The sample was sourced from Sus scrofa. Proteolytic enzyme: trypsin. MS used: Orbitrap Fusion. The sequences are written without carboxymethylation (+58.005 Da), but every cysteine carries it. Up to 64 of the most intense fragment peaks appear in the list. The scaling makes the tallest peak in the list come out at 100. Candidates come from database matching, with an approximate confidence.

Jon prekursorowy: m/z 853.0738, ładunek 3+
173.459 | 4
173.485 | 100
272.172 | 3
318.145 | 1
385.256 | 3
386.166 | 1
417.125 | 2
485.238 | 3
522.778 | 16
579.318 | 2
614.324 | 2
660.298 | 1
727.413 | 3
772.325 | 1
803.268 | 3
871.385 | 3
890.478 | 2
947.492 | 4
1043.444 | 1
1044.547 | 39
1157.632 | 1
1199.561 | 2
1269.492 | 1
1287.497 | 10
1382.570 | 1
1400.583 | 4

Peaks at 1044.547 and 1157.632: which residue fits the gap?
The spacing comes out at 113.085. That corresponds to leucine or isoleucine (L/I), residue mass 113.084.

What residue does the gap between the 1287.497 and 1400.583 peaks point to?
The distance between the peaks is 113.086, which fits the residue mass of leucine or isoleucine (L/I), 113.084.

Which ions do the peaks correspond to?
mz,ion
272.172,y2
385.256,y3
614.324,y5
727.413,y6
890.478,y7
947.492,y8
1044.547,y9
522.778,y9++
1157.632,y10
579.318,y10++
386.166,b5
485.238,b6
772.325,b9
871.385,b10
1043.444,b12
1287.497,b14
1400.583,b15
1269.492,b14-H2O
1382.570,b15-H2O
318.145,int. PGY
417.125,int. GDED
660.298,int. PGYLND

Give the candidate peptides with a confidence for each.
AGAGEVN[Deamidated]GDVGDEDLLPGYLNDIPR
Confidence in the match: fairly high

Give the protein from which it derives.
BBSome complex member BBS5 (KLHL41, A0A8D0JKT1), residues 615 to 639 (shared; other genes: 3).

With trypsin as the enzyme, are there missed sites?
No missed cleavages.

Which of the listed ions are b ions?
b5, b6, b9, b10, b12, b14 and b15.